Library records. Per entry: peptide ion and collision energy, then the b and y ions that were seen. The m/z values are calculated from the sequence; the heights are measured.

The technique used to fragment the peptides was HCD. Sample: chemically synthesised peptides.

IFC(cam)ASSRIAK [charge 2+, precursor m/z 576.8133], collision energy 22
147.113=420 y1;
218.150=120 y2;
261.160=310 b2;
421.190=170 b3;
446.737=779 y8^2+;
503.761=90 b9^2+;
520.271=939 y9^2+;
661.399=260 y6;
732.436=370 y7;
822.393=150 b7;
892.467=999 y8;
935.477=240 b8;
1006.514=360 b9

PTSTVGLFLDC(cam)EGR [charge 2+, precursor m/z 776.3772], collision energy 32
175.119=30 y1;
199.108=160 b2;
232.140=80 y2;
286.140=50 b3;
361.183=20 y3;
387.187=110 b4;
486.256=20 b5;
521.214=220 y4;
636.241=110 y5;
749.325=190 y6;
896.393=410 y7;
1009.477=160 y8;
1066.499=999 y9;
1165.567=250 y10;
1266.615=140 y11;
1353.647=320 y12;
1454.694=120 y13

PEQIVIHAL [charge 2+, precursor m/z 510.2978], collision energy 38
132.102=100 y1;
203.139=110 y2;
227.103=589 b2;
340.198=999 y3;
355.161=779 b3;
409.232=120 b7^2+;
453.282=200 y4;
468.245=480 b4;
552.350=160 y5;
567.314=490 b5;
665.434=80 y6;
680.398=180 b6;
793.493=40 y7;
922.536=70 y8

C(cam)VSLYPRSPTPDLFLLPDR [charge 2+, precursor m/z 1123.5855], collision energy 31
175.119=769 y1;
260.106=140 b2;
347.138=160 b3;
387.199=280 y3;
460.222=50 b4;
500.283=120 y4;
623.286=40 b5;
743.872=40 b13^2+;
812.446=170 y14^2+;
817.406=40 b14^2+;
873.519=999 y7;
876.440=140 b7;
950.520=30 y16^2+;
963.472=50 b8;
1085.599=60 y9;
1283.699=100 y11;
1370.731=90 y12;
1373.652=490 b12

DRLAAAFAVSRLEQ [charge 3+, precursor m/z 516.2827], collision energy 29
147.076=370 y1;
276.119=30 y2;
299.669=50 b6^2+;
366.206=130 y6^2+;
373.203=160 b7^2+;
389.203=10 y3;
401.725=30 y7^2+;
408.722=140 b8^2+;
456.257=30 b4;
458.256=20 b9^2+;
475.259=30 y8^2+;
527.294=160 b5;
545.304=110 y4;
579.823=210 b11^2+;
598.331=959 b6;
632.336=999 y5;
636.365=190 b12^2+;
700.886=679 b13^2+;
731.405=739 y6;
745.399=689 b7;
802.442=420 y7;
816.436=559 b8;
915.505=20 b9;
949.510=40 y8

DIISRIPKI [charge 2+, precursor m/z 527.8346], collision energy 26
229.118=611 b2;
260.197=67 y2;
342.202=144 b3;
357.250=400 y3;
398.240=44 b7^2+;
413.779=500 y7^2+;
462.287=55 b8^2+;
470.321=278 y8^2+;
585.336=178 b5;
626.435=78 y5;
698.420=744 b6;
713.467=733 y6;
795.472=44 b7;
826.551=999 y7;
923.567=144 b8

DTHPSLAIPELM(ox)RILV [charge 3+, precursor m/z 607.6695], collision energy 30
118.086=50 y1;
231.170=70 y2;
354.141=120 b3;
361.677=40 b7^2+;
380.741=20 y6^2+;
418.219=20 b8^2+;
493.789=999 y8^2+;
500.355=20 y4;
538.226=20 b5;
550.331=20 y9^2+;
647.391=60 y5;
651.310=80 b6;
722.347=699 b7;
739.377=40 b13^2+;
760.475=110 y6;
795.919=110 b14^2+;
835.431=420 b8;
852.461=80 b15^2+;
889.518=70 y7;
986.570=300 y8;
1061.526=20 b10

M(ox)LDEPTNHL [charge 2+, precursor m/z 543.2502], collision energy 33
132.102=20 y1;
261.127=380 b2;
269.161=490 y2;
291.156=80 y5^2+;
376.154=270 b3;
383.204=180 y3;
484.251=120 y4;
505.196=90 b4;
581.304=999 y5;
710.347=170 y6;
817.340=40 b7;
825.374=539 y7;
938.458=110 y8

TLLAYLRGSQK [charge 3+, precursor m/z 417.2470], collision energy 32
147.113=280 y1;
215.139=460 b2;
275.171=20 y2;
328.223=10 b3;
344.709=30 y6^2+;
362.203=20 y3;
419.225=70 y4;
426.240=380 y7^2+;
461.759=809 y8^2+;
518.301=999 y9^2+;
574.843=50 y10^2+;
575.326=140 y5;
688.410=280 y6;
851.473=609 y7;
922.510=519 y8;
1035.595=20 y9

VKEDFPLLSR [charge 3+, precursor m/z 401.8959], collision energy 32
175.119=310 y1;
228.171=50 b2;
236.624=20 b4^2+;
262.151=260 y2;
293.190=130 y5^2+;
358.684=20 b6^2+;
375.235=999 y3;
472.240=80 b4;
488.319=569 y4;
585.372=250 y5;
619.309=220 b5;
716.361=20 b6;
732.440=10 y6

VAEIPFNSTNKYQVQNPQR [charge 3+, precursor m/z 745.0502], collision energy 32
171.113=549 b2;
175.119=50 y1;
300.155=799 b3;
400.230=150 y3;
413.239=50 b4;
514.273=110 y4;
637.834=20 y10^2+;
642.332=130 y5;
688.357=20 y11^2+;
731.873=50 y12^2+;
741.400=120 y6;
788.895=150 y13^2+;
862.429=110 y14^2+;
869.459=140 y7;
910.956=999 y15^2+;
967.498=60 y16^2+;
1032.019=40 y17^2+;
1032.522=210 y8;
1067.537=30 y18^2+;
1160.617=50 y9;
1274.660=50 y10;
1375.708=30 y11;
1462.740=30 y12;
1576.783=20 y13

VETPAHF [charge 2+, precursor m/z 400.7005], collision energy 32
166.086=30 y1;
229.118=410 b2;
236.121=100 y4^2+;
286.645=10 y5^2+;
303.145=999 y2;
330.166=20 b3;
374.182=180 y3;
471.235=490 y4;
572.283=350 y5;
701.325=100 y6

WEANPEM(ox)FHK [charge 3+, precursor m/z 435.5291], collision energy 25
147.113=172 y1;
284.172=92 y2;
289.641=57 y4^2+;
316.129=195 b2;
387.166=57 b3;
402.689=999 y6^2+;
431.240=115 y3;
459.711=253 y7^2+;
495.229=207 y8^2+;
501.209=149 b4;
559.750=333 y9^2+;
578.276=471 y4;
598.262=46 b5;
707.318=92 y5;
804.371=609 y6;
918.414=57 y7

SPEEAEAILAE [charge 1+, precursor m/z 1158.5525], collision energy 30
185.092=50 b2;
219.098=50 y2;
314.135=110 b3;
443.177=310 b4;
514.214=350 b5;
643.257=430 b6;
714.294=999 b7;
827.378=430 b8;
940.462=60 b9